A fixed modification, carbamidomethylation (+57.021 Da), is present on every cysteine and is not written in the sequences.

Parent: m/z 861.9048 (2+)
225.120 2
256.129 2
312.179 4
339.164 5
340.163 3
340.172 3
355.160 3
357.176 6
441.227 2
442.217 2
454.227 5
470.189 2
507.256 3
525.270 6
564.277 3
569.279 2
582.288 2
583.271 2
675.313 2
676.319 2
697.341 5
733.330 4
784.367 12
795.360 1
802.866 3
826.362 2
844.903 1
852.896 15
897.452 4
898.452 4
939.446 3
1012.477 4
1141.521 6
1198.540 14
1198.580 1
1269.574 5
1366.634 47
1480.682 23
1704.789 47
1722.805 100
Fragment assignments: 312.179: y2, 441.227: y3, 569.279: y4, 697.341: y5, 784.367: y6, 897.452: y7, 1012.477: y8, 1141.521: y9, 1198.540: y10, 1269.574: y11, 1366.634: y12, 1480.682: y13, 357.176: b3, 454.227: b4, 525.270: b5, 582.288: b6, 826.362: b8, 939.446: b9, 675.313: y12-NH3^2, 225.120: b2-H2O, 339.164: b3-H2O, 507.256: b5-H2O, 564.277: b6-H2O, 852.896: prec-H2O^2, 1722.805: prec, 340.163: internal NPAG, 355.160: internal PAGE, 470.189: internal PAGED, 583.271: internal PAGEDL, 898.452: y7+i
ID: EINPAGEDLSQQEHR
Conf.: almost certain
Modified residues: none | Formula: C70H111N23O28 | Theoretical neutral mass: 1721.7969 Da | Error: -1.1 ppm | Intensity explained: 82% | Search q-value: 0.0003 | Source protein: Probable coniferyl aldehyde dehydrogenase (calB, Q9A777) | Residues: 325-339 | Precursor neutral mass: 1721.795 Da | Residues the ladder does not order: E1-I2, H14-R15

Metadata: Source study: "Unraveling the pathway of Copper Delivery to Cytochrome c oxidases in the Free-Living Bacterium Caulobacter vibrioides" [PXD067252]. Taxonomy: Caulobacter vibrioides NA1000. The study examines how Caulobacter vibrioides delivers copper to its aa3-type and cbb3-type cytochrome c oxidases, including the roles of the FixI ATPase, the PccA chaperone, CtaG and the outer membrane receptor TccA. Label-free proteomics compared whole-cell proteomes of wild type and Cu-trafficking or oxidase mutants, and of cells grown aerobically or microaerobically in PYE medium. Conditions of this sample: strain: NA1000; material: whole cells. The digestion used trypsin. For these measurements the instrument was timsTOF Pro.